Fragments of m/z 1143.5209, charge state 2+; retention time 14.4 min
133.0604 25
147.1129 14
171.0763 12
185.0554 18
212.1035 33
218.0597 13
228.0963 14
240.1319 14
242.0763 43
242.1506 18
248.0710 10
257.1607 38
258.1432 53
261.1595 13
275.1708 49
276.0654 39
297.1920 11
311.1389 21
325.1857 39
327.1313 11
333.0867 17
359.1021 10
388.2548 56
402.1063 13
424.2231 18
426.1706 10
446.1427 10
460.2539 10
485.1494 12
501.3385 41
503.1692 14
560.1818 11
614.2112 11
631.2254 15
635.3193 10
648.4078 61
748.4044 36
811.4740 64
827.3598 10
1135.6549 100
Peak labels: y1 +K = 147.1129, y2 +Q = 275.1708, y3 +I = 388.2548, y4 +L = 501.3385, y5 +F = 648.4078, y6 +Y = 811.4740, y9 +PNI = 1135.6549, b2 +DC(cam) = 276.0654, b3 +G = 333.0867, y2-H2O = 257.1607, y2-NH3 = 258.1432, b4-H2O = 402.1063, b6-H2O = 560.1818, a2 = 248.0710, internal PN = 212.1035, internal C(cam)G = 218.0597, internal IQ = 242.1506, internal FL = 261.1595, internal YF = 311.1389, internal PNI = 325.1857, internal NDP = 327.1313, internal IYF = 424.2231, internal PNIYF = 635.3193, internal PNIYFL = 748.4044
Interpretation: DC(cam)GSTGAGTDNDPNIYFLIQK
Probability correct: 0.90
Close rivals: nothing close
Molecular formula: C97H148N26O36S | Calculated monoisotopic mass: 2285.0270 Da | Share of listed intensity explained: 77% | Bonds covered: 9 of 20 | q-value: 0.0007 | Measured neutral mass: 2285.027 Da | Order taken from the database: D1-C2, S4-D12, P13-I15

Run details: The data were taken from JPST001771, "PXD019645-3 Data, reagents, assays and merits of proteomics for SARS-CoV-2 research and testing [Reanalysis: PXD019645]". The sample: material: cells. Proteins were subjected to digestion with trypsin. Data were collected on Orbitrap Fusion Lumos.